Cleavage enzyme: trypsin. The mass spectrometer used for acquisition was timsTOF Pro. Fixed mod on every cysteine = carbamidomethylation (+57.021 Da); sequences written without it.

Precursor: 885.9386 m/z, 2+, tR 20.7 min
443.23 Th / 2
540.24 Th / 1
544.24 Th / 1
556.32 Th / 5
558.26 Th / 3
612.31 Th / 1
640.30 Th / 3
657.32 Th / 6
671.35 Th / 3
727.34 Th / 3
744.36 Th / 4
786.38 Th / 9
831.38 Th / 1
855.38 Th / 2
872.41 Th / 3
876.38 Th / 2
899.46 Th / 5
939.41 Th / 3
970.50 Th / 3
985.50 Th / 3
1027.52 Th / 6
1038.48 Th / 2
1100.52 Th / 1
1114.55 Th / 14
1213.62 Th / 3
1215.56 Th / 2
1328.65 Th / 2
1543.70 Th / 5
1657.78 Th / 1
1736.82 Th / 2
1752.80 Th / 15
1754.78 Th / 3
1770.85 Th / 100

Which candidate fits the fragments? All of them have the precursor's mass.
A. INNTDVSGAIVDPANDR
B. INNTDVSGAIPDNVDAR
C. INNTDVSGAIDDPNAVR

INNTDVSGAIDDPNAVR (C). Series b and y, matched ions: 15 for A, 15 for B and 18 for C.

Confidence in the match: confident, 99%
Peak identities: 556.32 [y5+] | 671.35 [y6+] | 786.38 [y7+] | 899.46 [y8+] | 970.50 [y9+] | 1027.52 [y10+] | 1114.55 [y11+] | 1213.62 [y12+] | 1328.65 [y13+] | 1657.78 [y16+] | 443.23 [b4+] | 558.26 [b5+] | 657.32 [b6+] | 744.36 [b7+] | 872.41 [b9+] | 985.50 [b10+] | 1100.52 [b11+] | 1215.56 [b12+] | 540.24 [b5-H2O+] | 640.30 [b6-NH3+] | 727.34 [b7-NH3+] | 855.38 [b9-NH3+]